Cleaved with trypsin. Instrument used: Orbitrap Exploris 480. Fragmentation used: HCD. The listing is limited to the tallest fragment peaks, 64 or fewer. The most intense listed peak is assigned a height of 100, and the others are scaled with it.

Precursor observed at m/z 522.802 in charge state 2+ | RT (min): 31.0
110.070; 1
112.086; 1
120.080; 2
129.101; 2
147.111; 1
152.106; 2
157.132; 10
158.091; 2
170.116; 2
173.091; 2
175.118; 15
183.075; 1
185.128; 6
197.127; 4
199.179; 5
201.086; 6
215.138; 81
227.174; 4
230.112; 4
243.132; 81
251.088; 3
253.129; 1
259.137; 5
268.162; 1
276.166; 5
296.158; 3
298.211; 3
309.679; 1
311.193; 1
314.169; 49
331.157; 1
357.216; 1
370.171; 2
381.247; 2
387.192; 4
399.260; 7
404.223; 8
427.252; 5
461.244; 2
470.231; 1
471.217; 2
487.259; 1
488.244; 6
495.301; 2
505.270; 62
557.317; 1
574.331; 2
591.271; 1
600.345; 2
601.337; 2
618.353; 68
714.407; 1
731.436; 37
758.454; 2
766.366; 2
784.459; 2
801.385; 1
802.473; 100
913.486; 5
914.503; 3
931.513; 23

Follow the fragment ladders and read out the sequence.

The precursor m/z of 522.802 at charge 2+ translates to a neutral mass of 1043.589 Da.

y-ion ladder, read starting at the C-terminus, from H2O plus a proton (19.018):
y1 175.118: +156.100 = R
y2 276.166: +101.048 = T
y3 404.223: +128.057 = Q
y4 505.270: +101.047 = T
y5 618.353: +113.083 = L/I
y6 731.436: +113.083 = L/I
y7 802.473: +71.037 = A
y8 931.513: +129.040 = E
Difference between MH+ and the last y ion: 113.08 = L/I

b ladder, read from the N-terminal end, beginning with a proton (1.007):
b2 243.132: +242.125 = a mass that would fit E + L/I, or K + N
b3 314.169: +71.037 = A
b4 427.252: +113.083 = L/I

The matching peptide is LEALITQTR; 1043.598 Da is its calculated mass. Telling L from I takes more than these masses.

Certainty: 0.99
Fragment annotation: 112.086 (imm(R-NH3)) | 157.132 (int(AL-CO)) | 158.091 (y1-NH3) | 173.091 (int(EA-CO)) | 175.118 (y1) | 183.075 (int(EA-H2O)) | 185.128 (int(AL)) | 199.179 (int(LI-CO)) | 201.086 (int(EA)) | 215.138 (a2) | 227.174 (int(LI)) | 230.112 (int(TQ)) | 243.132 (b2) | 259.137 (y2-NH3) | 276.166 (y2) | 296.158 (b3-H2O) | 298.211 (int(ALI)) | 309.679 (y5^2) | 314.169 (b3) | 331.157 (int(TQT)) | 357.216 (y6-H2O^2) | 387.192 (y3-NH3) | 399.260 (a4) | 404.223 (y3) | 427.252 (b4) | 487.259 (y4-H2O) | 488.244 (y4-NH3) | 505.270 (y4) | 600.345 (y5-H2O) | 618.353 (y5) | 714.407 (y6-NH3) | 731.436 (y6) | 784.459 (y7-H2O) | 802.473 (y7) | 931.513 (y8)